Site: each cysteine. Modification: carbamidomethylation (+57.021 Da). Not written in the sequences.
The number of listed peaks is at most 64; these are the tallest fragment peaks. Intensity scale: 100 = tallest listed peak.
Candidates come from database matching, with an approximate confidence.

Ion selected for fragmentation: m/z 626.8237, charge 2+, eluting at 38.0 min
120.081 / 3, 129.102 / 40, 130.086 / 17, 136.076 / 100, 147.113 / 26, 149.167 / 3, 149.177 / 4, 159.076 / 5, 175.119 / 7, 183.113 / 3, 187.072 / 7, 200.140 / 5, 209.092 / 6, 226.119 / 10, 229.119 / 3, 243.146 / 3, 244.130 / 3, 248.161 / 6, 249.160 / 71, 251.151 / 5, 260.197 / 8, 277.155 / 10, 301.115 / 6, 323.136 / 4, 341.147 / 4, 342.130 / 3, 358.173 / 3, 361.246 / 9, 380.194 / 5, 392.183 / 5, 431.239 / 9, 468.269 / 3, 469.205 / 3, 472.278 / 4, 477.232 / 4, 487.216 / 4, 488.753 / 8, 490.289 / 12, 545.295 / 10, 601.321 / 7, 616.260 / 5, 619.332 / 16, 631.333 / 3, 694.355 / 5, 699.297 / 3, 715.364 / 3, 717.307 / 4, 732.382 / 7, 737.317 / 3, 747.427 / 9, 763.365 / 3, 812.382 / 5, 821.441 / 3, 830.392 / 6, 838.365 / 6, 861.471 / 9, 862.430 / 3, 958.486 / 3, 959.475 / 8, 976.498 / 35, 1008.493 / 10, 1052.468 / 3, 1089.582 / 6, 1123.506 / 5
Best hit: YLDNKEETLK (0.99)
Modifications: none
Molecular formula: C55H89N13O20
Precursor error: -1.5 ppm
Share of listed intensity explained: 72%
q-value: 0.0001
Protein match: Oligoendopeptidase, M3 family (HMPREF0397_0887, D5RCF2)
Location: 502-511
Organism: Fusobacterium nucleatum
Residues the ladder does not order: none
Explained peaks:
120.081 / 3 = unknown, 129.102 / 40 = y1-H2O, 130.086 / 17 = y1-NH3, 136.076 / 100 = imm(Y), 147.113 / 26 = y1, 149.167 / 3 = unknown, 149.177 / 4 = unknown, 159.076 / 5 = unknown, 175.119 / 7 = unknown, 183.113 / 3 = unknown, 187.072 / 7 = unknown, 200.140 / 5 = unknown, 209.092 / 6 = unknown, 226.119 / 10 = unknown, 229.119 / 3 = LD internal, 243.146 / 3 = NK internal, 244.130 / 3 = unknown, 248.161 / 6 = unknown, 249.160 / 71 = a2, 251.151 / 5 = unknown, 260.197 / 8 = y2, 277.155 / 10 = b2, 301.115 / 6 = unknown, 323.136 / 4 = unknown, 341.147 / 4 = unknown, 342.130 / 3 = unknown, 358.173 / 3 = DNK internal, 361.246 / 9 = y3, 380.194 / 5 = unknown, 392.183 / 5 = b3, 431.239 / 9 = y7(2+), 468.269 / 3 = unknown, 469.205 / 3 = unknown, 472.278 / 4 = y4-H2O, 477.232 / 4 = unknown, 487.216 / 4 = DNKE internal, 488.753 / 8 = y8(2+), 490.289 / 12 = y4, 545.295 / 10 = y9(2+), 601.321 / 7 = y5-H2O, 616.260 / 5 = unknown, 619.332 / 16 = y5, 631.333 / 3 = unknown, 694.355 / 5 = unknown, 699.297 / 3 = unknown, 715.364 / 3 = unknown, 717.307 / 4 = unknown, 732.382 / 7 = unknown, 737.317 / 3 = unknown, 747.427 / 9 = y6, 763.365 / 3 = b6, 812.382 / 5 = unknown, 821.441 / 3 = unknown, 830.392 / 6 = unknown, 838.365 / 6 = unknown, 861.471 / 9 = y7, 862.430 / 3 = unknown, 958.486 / 3 = y8-H2O, 959.475 / 8 = y8-NH3, 976.498 / 35 = y8, 1008.493 / 10 = unknown, 1052.468 / 3 = unknown, 1089.582 / 6 = y9, 1123.506 / 5 = unknown

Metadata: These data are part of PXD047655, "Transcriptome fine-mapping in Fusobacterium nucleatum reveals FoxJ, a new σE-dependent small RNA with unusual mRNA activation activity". The sample was prepared from Fusobacterium nucleatum subsp. nucleatum ATCC 23726. The sample: strain: ATCC 23726; material: cells; genome: NZ_CP028109.1. Cleaved with trypsin. The measurements used Orbitrap Fusion as the mass spectrometer and HCD for fragmentation.